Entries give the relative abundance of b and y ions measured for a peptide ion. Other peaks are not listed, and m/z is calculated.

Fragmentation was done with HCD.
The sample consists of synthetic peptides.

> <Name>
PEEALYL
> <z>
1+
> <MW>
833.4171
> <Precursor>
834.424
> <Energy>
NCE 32
Ion m/z       Height [%]    label
227.103       47            b2
295.165       9             y2
356.145       67            b3
427.182       100           b4
540.266       34            b5
703.330       6             b6

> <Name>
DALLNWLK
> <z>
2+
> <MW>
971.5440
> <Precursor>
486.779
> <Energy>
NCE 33
Ion m/z       Height [%]    label
147.113       19            y1
187.071       65            b2
260.197       28            y2
300.155       18            b3
337.205       1             y5++
393.747       2             y6++
413.239       1             b4
446.276       28            y3
560.319       63            y4
673.403       100           y5
713.362       1             b6
786.487       44            y6
857.524       2             y7

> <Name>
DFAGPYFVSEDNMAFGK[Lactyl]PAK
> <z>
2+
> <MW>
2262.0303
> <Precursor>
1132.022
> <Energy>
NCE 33
Ion m/z       Height [%]    label
147.113       32            y1
218.150       15            y2
263.103       31            b2
315.203       100           y3
334.140       15            b3
572.340       27            y5
640.303       21            y11++
719.409       35            y6
790.446       23            y7
1035.529      17            y9
1366.631      47            y12
1465.699      18            y13

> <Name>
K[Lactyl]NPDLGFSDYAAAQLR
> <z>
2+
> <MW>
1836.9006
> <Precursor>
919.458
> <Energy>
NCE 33
Ion m/z       Height [%]    label
175.119       37            y1
288.203       5             y2
315.166       52            b2
412.219       5             b3
416.262       6             y3
487.299       12            y4
527.246       8             b4
558.336       13            y5
629.373       14            y6
640.330       3             b5
697.352       2             b6
762.378       14            y14++
792.436       42            y7
844.420       3             b7
907.463       15            y8
994.495       51            y9
1141.564      30            y10
1198.585      100           y11
1209.542      2             b10
1311.669      36            y12
1426.696      14            y13
1523.749      58            y14
1637.792      4             y15

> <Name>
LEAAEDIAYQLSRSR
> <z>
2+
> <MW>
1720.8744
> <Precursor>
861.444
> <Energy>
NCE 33
Ion m/z       Height [%]    label
175.119       23            y1
243.134       6             b2
262.151       28            y2
314.171       12            b3
385.208       6             b4
514.251       4             b5
629.278       17            b6
740.381       2             y13++
742.362       3             b7
813.399       4             b8
1104.521      2             b10
1460.738      7             b13
1479.755      100           y13

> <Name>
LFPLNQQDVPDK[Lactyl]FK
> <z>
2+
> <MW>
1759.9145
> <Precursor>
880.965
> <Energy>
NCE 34
Ion m/z       Height [%]    label
147.113       8             y1
261.160       12            b2
294.181       13            y2
358.213       6             b3
494.297       21            y3
585.340       1             b5
609.324       5             y4
645.820       1             y10++
706.377       100           y5
750.888       18            y12++
805.445       24            y6
824.422       2             y13++
920.472       19            y7
1048.531      15            y8
1176.589      9             y9
1290.632      20            y10
1403.717      7             y11
1500.769      8             y12

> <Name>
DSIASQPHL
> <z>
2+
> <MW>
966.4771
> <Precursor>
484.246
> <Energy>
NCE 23
Ion m/z       Height [%]    label
132.102       4             y1
203.066       11            b2
269.161       2             y2
316.150       18            b3
366.214       20            y3
383.216       17            y7++
387.187       9             b4
494.272       4             y4
581.304       42            y5
652.341       100           y6
765.425       15            y7

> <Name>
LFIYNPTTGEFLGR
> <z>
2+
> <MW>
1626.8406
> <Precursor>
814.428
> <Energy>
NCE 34
Ion m/z       Height [%]    label
175.119       12            y1
232.140       5             y2
261.160       56            b2
345.224       3             y3
374.244       12            b3
489.256       5             y9++
492.293       9             y4
537.307       1             b4
546.278       1             y10++
651.350       1             b5
678.357       9             y6
779.405       10            y7
880.452       8             y8
977.505       100           y9
1091.548      36            y10
1254.611      38            y11
1367.695      10            y12
1514.764      1             y13

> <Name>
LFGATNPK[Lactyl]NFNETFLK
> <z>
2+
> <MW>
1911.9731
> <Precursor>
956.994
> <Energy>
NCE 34
Ion m/z       Height [%]    label
147.113       23            y1
260.197       16            y2
261.160       29            b2
318.181       43            b3
389.218       6             b4
407.265       12            y3
508.313       17            y4
604.309       3             b6
637.356       6             y5
655.343       27            y10++
751.398       18            y6
898.467       19            y7
1012.510      36            y8
1212.626      15            y9
1309.679      100           y10
1423.722      19            y11
1524.769      10            y12
1652.828      5             y14

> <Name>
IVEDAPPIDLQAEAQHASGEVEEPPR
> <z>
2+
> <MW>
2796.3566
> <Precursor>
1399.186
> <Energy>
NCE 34
Ion m/z       Height [%]    label
175.119       17            y1
213.160       12            b2
369.224       100           y3
457.229       10            b4
498.267       21            y4
627.310       9             y5
726.378       11            y6
864.434       5             b16++
912.442       7             y8
924.448       6             y17++
999.474       27            y9
1070.511      26            y10
1135.556      23            y21++
1207.570      27            y11
1335.629      13            y12
1406.666      22            y13
1535.708      11            y14
1606.746      8             y15
1734.804      7             y16
1847.888      8             y17